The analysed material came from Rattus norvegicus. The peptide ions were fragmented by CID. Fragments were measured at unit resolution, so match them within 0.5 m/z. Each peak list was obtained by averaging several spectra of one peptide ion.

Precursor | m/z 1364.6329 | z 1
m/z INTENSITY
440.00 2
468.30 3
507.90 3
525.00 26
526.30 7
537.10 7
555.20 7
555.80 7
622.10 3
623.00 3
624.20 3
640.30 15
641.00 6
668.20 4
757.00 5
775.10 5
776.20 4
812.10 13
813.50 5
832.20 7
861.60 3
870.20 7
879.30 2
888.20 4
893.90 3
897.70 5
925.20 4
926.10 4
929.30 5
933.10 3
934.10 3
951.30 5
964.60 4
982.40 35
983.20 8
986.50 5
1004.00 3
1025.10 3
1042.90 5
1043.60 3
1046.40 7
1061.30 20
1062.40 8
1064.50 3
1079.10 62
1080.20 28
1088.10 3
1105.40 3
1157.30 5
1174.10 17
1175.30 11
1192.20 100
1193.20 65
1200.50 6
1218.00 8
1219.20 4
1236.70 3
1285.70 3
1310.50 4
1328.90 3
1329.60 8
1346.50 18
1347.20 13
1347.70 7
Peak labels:
525.00 → y5
640.30 → y6
812.10 → y8 or a9
982.40 → y10
1061.30 → y11-H2O
1062.40 → y11-H2O isotope
1079.10 → y11
1080.20 → y11 isotope
1192.20 → y12
1193.20 → y12 isotope
1346.50 → prec-H2O
Proposed sequence: GDIPGLGDDGYGTK (confident, 99%)
PTMs: none
Elemental formula: C58H89N15O23
Cleavages seen: 5 of 13
Protein: Disks large homolog 2 (Dlg2, Q63622)
Taxon: Rattus norvegicus
Residues whose order the peaks leave open: G1-D2, G5-D8, G10-K14